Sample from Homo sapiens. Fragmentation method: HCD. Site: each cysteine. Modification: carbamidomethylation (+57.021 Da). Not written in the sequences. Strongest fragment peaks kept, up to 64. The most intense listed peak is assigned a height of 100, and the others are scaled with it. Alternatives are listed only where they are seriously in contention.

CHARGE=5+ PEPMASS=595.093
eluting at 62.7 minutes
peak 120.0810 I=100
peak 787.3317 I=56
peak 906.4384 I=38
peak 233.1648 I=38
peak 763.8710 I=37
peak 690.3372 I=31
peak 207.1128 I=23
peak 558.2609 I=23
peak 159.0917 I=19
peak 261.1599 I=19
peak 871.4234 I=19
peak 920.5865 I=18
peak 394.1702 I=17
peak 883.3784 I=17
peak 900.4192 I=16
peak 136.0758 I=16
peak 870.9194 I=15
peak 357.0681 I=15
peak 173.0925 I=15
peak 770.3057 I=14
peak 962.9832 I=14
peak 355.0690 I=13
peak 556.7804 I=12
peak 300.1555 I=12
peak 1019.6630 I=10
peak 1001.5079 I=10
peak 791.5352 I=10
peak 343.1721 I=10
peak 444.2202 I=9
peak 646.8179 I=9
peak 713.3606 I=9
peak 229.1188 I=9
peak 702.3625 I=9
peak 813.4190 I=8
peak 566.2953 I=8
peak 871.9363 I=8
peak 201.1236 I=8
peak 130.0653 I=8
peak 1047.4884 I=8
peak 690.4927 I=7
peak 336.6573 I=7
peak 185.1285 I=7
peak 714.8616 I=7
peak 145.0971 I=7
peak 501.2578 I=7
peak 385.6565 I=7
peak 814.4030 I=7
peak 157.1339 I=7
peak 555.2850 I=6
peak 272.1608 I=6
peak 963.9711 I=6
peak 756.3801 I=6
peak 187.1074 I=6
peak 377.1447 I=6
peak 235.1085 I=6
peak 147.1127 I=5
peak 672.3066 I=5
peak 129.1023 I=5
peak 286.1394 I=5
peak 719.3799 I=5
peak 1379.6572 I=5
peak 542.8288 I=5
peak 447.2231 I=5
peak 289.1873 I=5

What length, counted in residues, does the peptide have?
Its length is 26 residues.

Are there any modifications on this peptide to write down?
Yes, list deamidation on Q17.

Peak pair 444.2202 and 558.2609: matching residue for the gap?
Difference 114.0407, in line with asparagine (N) (residue mass 114.0429).

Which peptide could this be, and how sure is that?
RGETNNDLFLADVFSYQ[Deamidated]GKFHEAAKL [0.90]

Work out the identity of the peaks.
763.87,y13 2+
813.42,y14 2+ +V
870.92,y15 2+ +D
906.44,y16 2+ +A
962.98,y17 2+ +L
1379.66,y24 2+
343.17,b3 +RGE
444.22,b4 +T
558.26,b5 +N
672.31,b6 +N
336.66,b6 2+
787.33,b7 +D
394.17,b7 2+
900.42,b8 +L
1047.49,b9 +F
814.40,b21 3+
556.78,y10-NH3 2+
770.31,b7-NH3
385.66,b7-NH3 2+
883.38,b8-NH3
157.13,internal LA-CO
185.13,internal LA
201.12,internal DL-CO
207.11,internal FS-CO
229.12,internal DL
233.16,internal LF-CO
235.11,internal FS
261.16,internal LF
286.14,internal ADV
300.16,internal LAD
447.22,internal FLAD
120.08,immonium F
136.08,immonium Y
871.42,y15 2+ iso1

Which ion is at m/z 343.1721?
For m/z 343.1721, the assignment is b3: the first 3 residues (RGE), charge 1+.

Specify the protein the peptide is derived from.
Intraflagellar transport protein 122 homolog (IFT122, Q9HBG6), residues 687 to 712.

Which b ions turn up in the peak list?
b3, b4, b5, b6, b7, b8, b9 and b21.

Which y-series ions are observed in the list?
y13, y14, y15, y16, y17 and y24.